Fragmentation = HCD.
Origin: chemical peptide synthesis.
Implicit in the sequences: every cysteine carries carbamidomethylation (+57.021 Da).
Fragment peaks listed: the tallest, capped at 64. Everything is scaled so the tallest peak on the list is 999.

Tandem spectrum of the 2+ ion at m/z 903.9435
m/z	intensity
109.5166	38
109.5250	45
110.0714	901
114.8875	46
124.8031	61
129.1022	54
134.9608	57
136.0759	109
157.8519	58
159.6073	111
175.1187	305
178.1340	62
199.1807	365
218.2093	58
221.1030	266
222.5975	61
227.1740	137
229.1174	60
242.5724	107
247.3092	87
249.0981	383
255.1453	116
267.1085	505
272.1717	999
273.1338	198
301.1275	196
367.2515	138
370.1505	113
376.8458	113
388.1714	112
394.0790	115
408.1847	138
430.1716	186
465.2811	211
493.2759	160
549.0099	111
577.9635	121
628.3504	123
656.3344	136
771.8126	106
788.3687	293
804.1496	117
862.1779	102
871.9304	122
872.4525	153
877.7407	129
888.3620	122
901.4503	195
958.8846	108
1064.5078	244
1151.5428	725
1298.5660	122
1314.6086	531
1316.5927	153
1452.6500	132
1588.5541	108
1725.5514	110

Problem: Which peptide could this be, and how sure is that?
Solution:
1. LLEHYSYLSYHEPR, 99%

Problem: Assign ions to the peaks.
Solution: 272.1717 [y2], 110.0714 [immonium H], 1151.5428 [y9], 1314.6086 [y10], 267.1085 [internal-EH], 249.0981 [internal-EH-H2O], 199.1807 [a2], 175.1187 [y1], 788.3687 [y6], 1064.5078 [y8], 465.2811 [a4], 273.1338 [internal-HY-CO], 301.1275 [internal-HY], 901.4503 [y7], 430.1716 [internal-EHY], 493.2759 [b4], 227.1740 [b2], 656.3344 [b5], 255.1453 [y2-NH3], 136.0759 [immonium Y]

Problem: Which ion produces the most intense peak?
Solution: The ion observed at m/z 272.1717 is y2. It represents the last 2 residues (PR), charge 1+.